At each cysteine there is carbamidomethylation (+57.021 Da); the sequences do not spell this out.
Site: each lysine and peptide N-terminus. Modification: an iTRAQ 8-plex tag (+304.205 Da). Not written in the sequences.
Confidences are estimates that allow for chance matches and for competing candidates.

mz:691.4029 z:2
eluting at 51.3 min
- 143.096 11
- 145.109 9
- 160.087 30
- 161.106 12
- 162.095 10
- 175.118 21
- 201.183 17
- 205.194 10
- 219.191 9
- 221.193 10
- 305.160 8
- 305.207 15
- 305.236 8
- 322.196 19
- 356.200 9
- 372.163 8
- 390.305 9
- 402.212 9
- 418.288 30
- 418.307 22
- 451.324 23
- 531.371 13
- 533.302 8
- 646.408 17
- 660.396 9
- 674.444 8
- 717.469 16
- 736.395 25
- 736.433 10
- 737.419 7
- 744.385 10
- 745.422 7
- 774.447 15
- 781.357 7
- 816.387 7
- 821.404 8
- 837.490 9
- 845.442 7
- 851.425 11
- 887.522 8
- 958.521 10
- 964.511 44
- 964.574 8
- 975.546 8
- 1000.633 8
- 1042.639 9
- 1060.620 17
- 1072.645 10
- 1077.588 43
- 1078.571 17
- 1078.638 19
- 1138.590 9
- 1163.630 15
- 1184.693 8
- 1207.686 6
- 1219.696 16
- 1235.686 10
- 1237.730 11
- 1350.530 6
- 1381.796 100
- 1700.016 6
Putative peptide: ILDALTEFR
Certainty: 0.99
Molecular formula: C56[13C]7H104N15[15N]O18 | Explained intensity: 29% | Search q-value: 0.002 | Protein match: Folliculin-interacting protein 1 (Fnip1, Q68FD7) | Position in protein: 393-401 | Neutral mass: 1380.791 Da
Identified fragments:
175.118	y1
305.160	y2-NH3
390.305	a1
646.408	b3
736.395	y6
851.425	y7
964.511	y8
1060.620	b7
1207.686	b8
1381.796	precursor

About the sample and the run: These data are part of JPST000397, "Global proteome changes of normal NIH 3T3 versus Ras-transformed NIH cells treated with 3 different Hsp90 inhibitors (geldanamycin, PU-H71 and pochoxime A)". Sample source (organism): Mus musculus. Conditions of this sample: material: cultured fibroblast cells; time: 24 h treatment; medium: DMEM with 10% fetal bovine serum; mixed in run: normal NIH-3T3 and Ras-transformed NIH-3T3 cells treated with vehicle (DMSO), geldanamycin, PU-H71 or pochoxime A. Enzymatic digestion was performed using trypsin. The instrument was TripleTOF 5600.